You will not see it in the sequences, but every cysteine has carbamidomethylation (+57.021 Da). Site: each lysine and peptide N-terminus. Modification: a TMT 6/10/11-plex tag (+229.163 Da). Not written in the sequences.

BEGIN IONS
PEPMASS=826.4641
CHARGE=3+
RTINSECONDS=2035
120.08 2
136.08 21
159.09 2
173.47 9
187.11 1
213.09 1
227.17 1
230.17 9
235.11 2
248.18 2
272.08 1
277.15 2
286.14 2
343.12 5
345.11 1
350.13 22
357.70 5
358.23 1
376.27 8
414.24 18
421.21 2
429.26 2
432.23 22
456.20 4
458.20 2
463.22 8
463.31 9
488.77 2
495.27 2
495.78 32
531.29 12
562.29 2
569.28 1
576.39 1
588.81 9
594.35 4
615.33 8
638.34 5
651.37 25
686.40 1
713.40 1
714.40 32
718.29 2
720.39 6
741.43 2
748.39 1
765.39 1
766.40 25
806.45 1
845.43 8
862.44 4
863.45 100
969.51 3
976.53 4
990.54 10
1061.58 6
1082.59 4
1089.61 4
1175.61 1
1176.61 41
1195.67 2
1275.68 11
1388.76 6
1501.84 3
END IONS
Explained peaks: 376.27 [y1 +K]; 463.31 [y2 +S]; 594.35 [y3 +M]; 651.37 [y4 +G]; 766.40 [y5 +N(+0.98)]; 863.45 [y6 +P]; 432.23 [y6(2+)]; 976.53 [y7 +L]; 488.77 [y7(2+)]; 1089.61 [y8 +L]; 358.23 [b1 +Q]; 429.26 [b2 +A]; 615.33 [b4 +GE]; 714.40 [b5 +V]; 990.54 [b7 +LY]; 1061.58 [b8 +A]; 1176.61 [b9 +D]; 1275.68 [b10 +V]; 1388.76 [b11 +L]; 1501.84 [b12 +L]; 748.39 [y5-H2O]; 845.43 [y6-H2O]; 686.40 [a5]; 213.09 [PN(+0.98) internal]; 227.17 [LL internal]; 235.11 [YA internal]; 277.15 [LY internal]; 286.14 [GEV internal]; 350.13 [YAD internal]; 463.22 [LYAD internal]; 136.08 [imm. Y]; 230.17 [cleaved tag]
ID: QAGEVLYADVLLLPN(+0.98)GMSK [99%]
Modifications: deamidation on N15; Calculated mass: 2476.3653 Da; Error: +2.1 ppm; Bonds covered: 16 of 18; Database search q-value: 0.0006; Organism: Chaetomium thermophilum; Order not shown by the fragments: G3-E4, L6-Y7

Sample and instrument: Sample from Thermochaetoides thermophila. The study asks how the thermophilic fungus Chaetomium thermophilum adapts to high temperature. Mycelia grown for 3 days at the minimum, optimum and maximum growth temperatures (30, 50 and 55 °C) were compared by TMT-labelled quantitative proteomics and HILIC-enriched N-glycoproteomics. Conditions of this sample: strain: CGMCC 3.17990; material: mycelium; medium: CCM medium; time: 3 days growth; temperature: 30, 50 and 55 °C mixed in one TMT set; fraction: 2. Peptides were produced with trypsin as the protease. Instrument and fragmentation method: Q Exactive Plus, HCD.